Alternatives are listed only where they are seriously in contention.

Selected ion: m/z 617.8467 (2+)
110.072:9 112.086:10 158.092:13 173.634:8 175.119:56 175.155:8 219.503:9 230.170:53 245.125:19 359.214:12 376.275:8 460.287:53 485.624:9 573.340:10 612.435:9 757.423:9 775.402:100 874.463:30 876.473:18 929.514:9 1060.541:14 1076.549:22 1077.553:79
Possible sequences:
- (tmt)-ETISDVVSR: 98%
PTMs: a TMT 6/10/11-plex tag on the N-terminus | Precursor mass error: +1.7 ppm | Share of listed intensity explained: 68% | Backbone bonds with an ion: 5 of 8 | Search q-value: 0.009 | Order not fixed by the main ion series: T2-I3, S4-D5, V7-S8
Annotation:
- 112.086: imm R-17
- 158.092: y1-17
- 175.119: y1
- 230.170: intact tag
- 245.125: y2-17
- 359.214: b1
- 460.287: y4
- 573.340: b3
- 757.423: y7-18
- 775.402: b5
- 874.463: b6
- 876.473: y8

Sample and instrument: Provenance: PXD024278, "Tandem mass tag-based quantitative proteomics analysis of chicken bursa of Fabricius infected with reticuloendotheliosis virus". Species: Gallus gallus. Sample details: strain: specific-pathogen-free chicken; material: bursa of Fabricius; fraction: 5. Proteins were digested with trypsin. Precursors were fragmented using HCD; instrument: Q Exactive Plus.